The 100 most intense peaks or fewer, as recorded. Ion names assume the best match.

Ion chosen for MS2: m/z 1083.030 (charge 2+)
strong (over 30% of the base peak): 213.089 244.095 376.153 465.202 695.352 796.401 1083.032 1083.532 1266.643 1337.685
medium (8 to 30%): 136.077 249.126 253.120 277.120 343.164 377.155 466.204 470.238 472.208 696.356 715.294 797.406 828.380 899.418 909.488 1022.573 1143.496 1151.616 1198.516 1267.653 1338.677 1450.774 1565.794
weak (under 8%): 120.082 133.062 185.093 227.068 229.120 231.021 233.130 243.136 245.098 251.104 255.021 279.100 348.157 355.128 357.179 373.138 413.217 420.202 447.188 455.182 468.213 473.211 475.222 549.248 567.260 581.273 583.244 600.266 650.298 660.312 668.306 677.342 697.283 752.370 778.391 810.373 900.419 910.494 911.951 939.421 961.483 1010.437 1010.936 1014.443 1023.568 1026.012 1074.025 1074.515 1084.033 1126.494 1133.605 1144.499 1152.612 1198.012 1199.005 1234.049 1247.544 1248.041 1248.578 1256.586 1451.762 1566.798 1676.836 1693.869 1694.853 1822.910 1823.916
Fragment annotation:
mz,ion
695.35,y6+
796.40,y7+
244.10,b2+
1083.03,precursor++
1337.69,y12+
1266.64,y11+
1083.53,precursor++ M+1
909.49,y8+
472.21,b4+
343.16,b3+
696.36,y6+ M+1
1151.62,y10+
1450.77,y13+
1022.57,y9+
797.41,y7+ M+1
1267.65,y11+ M+1
470.24,y4+
1565.79,y14+
1338.68,y12+ M+1
715.29,b6+
828.38,b7+
1143.50,b10+
899.42,b8+
357.18,int. QVE
961.48,y17++
1256.59,b11+
549.25,int. PQGHE
413.22,y3+
1074.03,precursor-H2O++
229.12,int. VE
677.34,y6-H2O+
355.13,int. EQD-H2O
600.27,b5+
1152.61,y10+ M+1
778.39,y7-H2O+
1566.80,y14+ M+1
1822.91,y16+
1084.03,precursor++ M+2
227.07,b2-NH3+
1676.84,y15-NH3+
910.49,y8+ M+1
373.14,int. EQD
911.95,y16++
697.28,b6-H2O+
1023.57,y9+ M+1
1693.87,y15+
1014.44,b9+
810.37,b7-H2O+
455.18,b4-NH3+
243.14,int. EL
1823.92,y16+ M+1
900.42,b8+ M+1
1133.61,y10-H2O+
420.20,int. PQGH
583.24,b5-NH3+
1144.50,b10+ M+1
245.10,b2+ M+1
473.21,b4+ M+1
581.27,y5-NH3+
Leading candidate: DQVEQDLADELITPQGHEK
Chance of being right: 99%
PTMs: none
Formula: C91H145N25O36
Backbone bonds with an ion: 14 of 18
Source protein: N-acetylglucosamine-1-phosphotransferase subunit gamma (GNPTG, Q9UJJ9)
Position in protein: 189-207
Organism: Homo sapiens

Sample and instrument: Species sampled: Homo sapiens. The fragments were produced by HCD.